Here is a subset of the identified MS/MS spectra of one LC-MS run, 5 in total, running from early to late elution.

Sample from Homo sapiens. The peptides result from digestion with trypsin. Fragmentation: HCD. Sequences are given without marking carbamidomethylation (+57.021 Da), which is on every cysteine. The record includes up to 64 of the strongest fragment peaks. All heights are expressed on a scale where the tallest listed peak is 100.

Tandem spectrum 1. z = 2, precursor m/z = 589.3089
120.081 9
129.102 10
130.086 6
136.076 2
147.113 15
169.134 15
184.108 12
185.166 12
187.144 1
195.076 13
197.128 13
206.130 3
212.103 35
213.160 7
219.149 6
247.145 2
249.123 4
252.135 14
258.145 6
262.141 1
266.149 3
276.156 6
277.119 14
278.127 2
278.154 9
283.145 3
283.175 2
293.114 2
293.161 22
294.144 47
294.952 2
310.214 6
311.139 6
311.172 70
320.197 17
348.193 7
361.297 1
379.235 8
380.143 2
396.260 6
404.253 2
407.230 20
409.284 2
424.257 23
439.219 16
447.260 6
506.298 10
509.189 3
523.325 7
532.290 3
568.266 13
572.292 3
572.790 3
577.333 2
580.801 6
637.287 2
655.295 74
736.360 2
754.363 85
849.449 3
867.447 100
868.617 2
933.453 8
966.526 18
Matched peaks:
* 147.113 = y1+ +K
* 276.156 = y2+ +E
* 439.219 = y3+ +Y
* 568.266 = y4+ +Q[+0.9840]
* 655.295 = y5+ +S
* 754.363 = y6+ +V
* 867.447 = y7+ +L
* 532.290 = y9++ +PV
* 212.103 = b2+ +NP
* 311.172 = b3+ +V
* 424.257 = b4+ +L
* 523.325 = b5+ +V
* 129.102 = y1-H2O+
* 130.086 = y1-NH3+
* 258.145 = y2-H2O+
* 637.287 = y5-H2O+
* 736.360 = y6-H2O+
* 195.076 = b2-NH3+
* 293.161 = b3-H2O+
* 294.144 = b3-NH3+
* 407.230 = b4-NH3+
* 506.298 = b5-NH3+
* 184.108 = a2+
* 283.175 = a3+
* 396.260 = a4+
* 580.801 = parent-NH3++
* 169.134 = internal PV-CO
* 185.166 = internal VL-CO
* 197.128 = internal PV
* 213.160 = internal VL
* 293.114 = internal Q[+0.9840]Y
* 310.214 = internal PVL
* 380.143 = internal SQ[+0.9840]Y
* 409.284 = internal PVLV
* 509.189 = internal SQ[+0.9840]YE
* 136.076 = Imm-Y
Leading candidate: NPVLVSQ[+0.9840]YEK (0.99)
Mass error: +0.5 ppm
Intensity explained: 81%
Neutral mass: 1176.603 Da

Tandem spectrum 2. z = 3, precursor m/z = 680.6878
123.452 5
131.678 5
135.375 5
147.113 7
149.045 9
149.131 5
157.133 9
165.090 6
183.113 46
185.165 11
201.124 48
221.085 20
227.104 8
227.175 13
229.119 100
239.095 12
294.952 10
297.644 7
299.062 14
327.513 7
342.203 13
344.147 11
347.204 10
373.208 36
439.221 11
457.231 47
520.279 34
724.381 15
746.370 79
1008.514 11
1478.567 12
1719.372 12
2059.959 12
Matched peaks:
* 147.113 = y1+ +K
* 373.208 = y3+ +PE
* 520.279 = y4+ +F
* 746.370 = y6+ +PE
* 1008.514 = y8+ +YV
* 229.119 = b2+ +LD
* 342.203 = b3+ +L
* 457.231 = b4+ +D
* 439.221 = b4-H2O+
* 201.124 = a2+
* 227.104 = internal PE
* 344.147 = internal DLD
* 724.381 = internal PVQHYV
Leading candidate: LDLDIPVQHYVPEFPEK selected as M+1 (0.90)
Intensity explained: 64%
Neutral mass: 2039.042 Da (M+1 peak)

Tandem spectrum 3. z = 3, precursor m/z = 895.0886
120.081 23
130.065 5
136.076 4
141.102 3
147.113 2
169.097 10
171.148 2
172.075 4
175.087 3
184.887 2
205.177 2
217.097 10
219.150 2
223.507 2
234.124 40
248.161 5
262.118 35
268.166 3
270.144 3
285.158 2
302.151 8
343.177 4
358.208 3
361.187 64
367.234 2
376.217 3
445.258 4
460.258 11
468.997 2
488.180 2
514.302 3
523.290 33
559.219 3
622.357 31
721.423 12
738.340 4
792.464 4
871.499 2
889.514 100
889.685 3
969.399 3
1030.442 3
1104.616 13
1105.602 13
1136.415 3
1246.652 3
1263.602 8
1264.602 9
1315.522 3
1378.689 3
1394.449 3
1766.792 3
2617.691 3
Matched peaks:
* 147.113 = y1+ +K
* 248.161 = y2+ +T
* 376.217 = y3+ +Q
* 523.290 = y4+ +F
* 622.357 = y5+ +V
* 721.423 = y6+ +V
* 792.464 = y7+ +A
* 889.514 = y8+ +P
* 445.258 = y8++
* 1105.602 = y10+ +SQ[+0.9840]
* 1378.689 = y12+ +LC
* 262.118 = b2+ +NF
* 361.187 = b3+ +V
* 460.258 = b4+ +V
* 738.340 = b6+ +DY
* 1030.442 = b8+ +YE
* 358.208 = y3-H2O+
* 871.499 = y8-H2O+
* 343.177 = b3-H2O+
* 234.124 = a2+
* 141.102 = internal PA-CO
* 169.097 = internal PA
* 268.166 = internal PAV
* 367.234 = internal PAVV
* 514.302 = internal PAVVF
* 120.081 = Imm-F
* 136.076 = Imm-Y
Leading candidate: NFVVDYYETSSLCSQ[+0.9840]PAVVFQTK (0.85); alternatively NFVVDYYETSSLCSQPAVVFQTK selected as M+1 (0.15)
Mass error: -3.1 ppm
Intensity explained: 80%
Neutral mass: 2682.244 Da

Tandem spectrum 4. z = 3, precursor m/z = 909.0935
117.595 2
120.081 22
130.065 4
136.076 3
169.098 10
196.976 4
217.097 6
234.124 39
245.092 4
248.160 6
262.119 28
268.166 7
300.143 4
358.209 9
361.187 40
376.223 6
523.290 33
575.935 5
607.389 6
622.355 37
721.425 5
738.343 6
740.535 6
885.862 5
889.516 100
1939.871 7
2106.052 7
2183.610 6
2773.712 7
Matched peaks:
* 248.160 = y2+ +TK
* 376.223 = y3+ +Q
* 523.290 = y4+ +F
* 622.355 = y5+ +V
* 721.425 = y6+ +V
* 889.516 = y8+ +PA
* 358.209 = y3-H2O+
* 169.098 = internal PA
* 268.166 = internal PAV
* 120.081 = Imm-F
* 136.076 = Imm-Y
Leading candidate: [+43.0058]-NFVVDYYETSSLCSQPAVVFQTK (0.90)
Mass error: -5.7 ppm
Intensity explained: 56%
Neutral mass: 2724.259 Da

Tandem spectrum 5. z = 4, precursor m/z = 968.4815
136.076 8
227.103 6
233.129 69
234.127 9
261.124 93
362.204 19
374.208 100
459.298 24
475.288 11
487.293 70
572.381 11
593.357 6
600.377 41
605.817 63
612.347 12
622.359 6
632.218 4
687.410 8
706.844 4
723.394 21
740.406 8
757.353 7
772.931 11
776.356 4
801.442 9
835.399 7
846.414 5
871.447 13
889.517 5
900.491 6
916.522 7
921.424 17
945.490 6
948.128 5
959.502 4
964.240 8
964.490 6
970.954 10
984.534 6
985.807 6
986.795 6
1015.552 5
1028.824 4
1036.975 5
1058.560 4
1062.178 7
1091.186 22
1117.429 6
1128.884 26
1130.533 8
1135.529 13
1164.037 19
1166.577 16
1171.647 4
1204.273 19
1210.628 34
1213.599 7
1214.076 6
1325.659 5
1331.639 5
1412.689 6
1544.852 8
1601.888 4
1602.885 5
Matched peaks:
* 362.204 = y4+
* 475.288 = y5+ +L
* 612.347 = y6+ +H
* 740.406 = y7+ +Q
* 871.447 = y8+ +M
* 984.534 = y9+ +L
* 1210.628 = y11+ +PE
* 605.817 = y11++
* 1325.659 = y12+ +D
* 1412.689 = y13+ +S
* 706.844 = y13++
* 835.399 = y15++ +EQ
* 921.424 = y17++ +GD
* 970.954 = y18++ +V
* 1135.529 = y21++ +PTM
* 757.353 = y21+++
* 1164.037 = y22++ +G
* 776.356 = y22+++
* 985.807 = y27+++
* 1062.178 = y29+++ +TQ
* 1091.186 = y30+++ +S
* 1128.884 = y31+++ +I
* 1166.577 = y32+++ +L
* 1204.273 = y33+++ +L
* 261.124 = b2+ +PY
* 374.208 = b3+ +L
* 487.293 = b4+ +L
* 600.377 = b5+ +I
* 687.410 = b6+ +S
* 916.522 = b8+ +TQ
* 593.357 = b10++ +IR
* 723.394 = b12++ +ME
* 1544.852 = b13+ +V
* 772.931 = b13++
* 1601.888 = b14+ +G
* 801.442 = b14++
* 900.491 = b16++ +PT
* 1015.552 = b18++ +MV
* 233.129 = a2+
* 459.298 = a4+
* 572.381 = a5+
* 227.103 = internal PE
* 136.076 = Imm-Y
* 1602.885 = b14+ iso1
Leading candidate: PYLLISTQIRMEVGPTMVGDEQSDPELMQHLGASK (0.99)
Mass error: -0.8 ppm
Intensity explained: 88%
Neutral mass: 3869.897 Da